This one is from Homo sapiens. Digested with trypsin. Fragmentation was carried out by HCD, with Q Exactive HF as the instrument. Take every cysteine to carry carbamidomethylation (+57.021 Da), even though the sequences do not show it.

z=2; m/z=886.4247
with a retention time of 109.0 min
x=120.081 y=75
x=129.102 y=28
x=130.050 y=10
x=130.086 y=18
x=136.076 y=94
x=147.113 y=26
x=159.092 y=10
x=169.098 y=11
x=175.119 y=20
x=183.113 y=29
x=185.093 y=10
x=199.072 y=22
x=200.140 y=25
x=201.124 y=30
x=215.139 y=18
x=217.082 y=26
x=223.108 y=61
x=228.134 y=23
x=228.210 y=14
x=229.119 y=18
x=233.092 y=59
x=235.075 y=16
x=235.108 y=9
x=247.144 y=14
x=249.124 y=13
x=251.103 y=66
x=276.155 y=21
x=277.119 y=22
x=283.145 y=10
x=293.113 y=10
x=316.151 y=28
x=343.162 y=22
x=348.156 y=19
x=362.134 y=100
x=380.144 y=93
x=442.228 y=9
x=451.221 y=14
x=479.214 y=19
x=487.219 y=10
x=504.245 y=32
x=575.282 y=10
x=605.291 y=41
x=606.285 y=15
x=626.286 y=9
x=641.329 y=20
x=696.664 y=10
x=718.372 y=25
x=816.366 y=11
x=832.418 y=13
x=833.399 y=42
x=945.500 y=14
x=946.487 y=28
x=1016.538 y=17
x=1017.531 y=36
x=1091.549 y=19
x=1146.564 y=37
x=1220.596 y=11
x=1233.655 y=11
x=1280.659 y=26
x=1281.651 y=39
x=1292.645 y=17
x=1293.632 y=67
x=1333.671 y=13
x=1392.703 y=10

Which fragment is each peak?
imm(F) at 120.081 | y1-H2O+ at 129.102 | y1-NH3+ at 130.086 | imm(Y) at 136.076 | y1+ at 147.113 | internal SE-H2O at 199.072 | internal EV-CO at 201.124 | internal IT at 215.139 | internal SE at 217.082 | a2+ at 223.108 | internal EV at 229.119 | b2-H2O+ at 233.092 | internal VF at 247.144 | internal FE-CO at 249.124 | b2+ at 251.103 | y2+ at 276.155 | internal FE at 277.119 | internal SEV at 316.151 | internal FEA at 348.156 | b3-H2O+ at 362.134 | b3+ at 380.144 | a4+ at 451.221 | b4+ at 479.214 | y4-NH3+ at 487.219 | y4+ at 504.245 | y5+ at 605.291 | b5+ at 626.286 | y6+ at 718.372 | y7-NH3+ at 816.366 | y7+ at 833.399 | y8+ at 946.487 | y9+ at 1017.531 | y10+ at 1146.564 | y11+ at 1293.632 | y12+ at 1392.703

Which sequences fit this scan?
YSEVFEAIN(+0.98)ITNNEK - 0.95

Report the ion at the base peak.
m/z 362.134 is due to b3-H2O+, that is, the first 3 residues (YSE), charge 1+ after loss of water.

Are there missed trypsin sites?
There are none.

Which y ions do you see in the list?
y1, y2, y4, y5, y6, y7, y8, y9, y10, y11 and y12.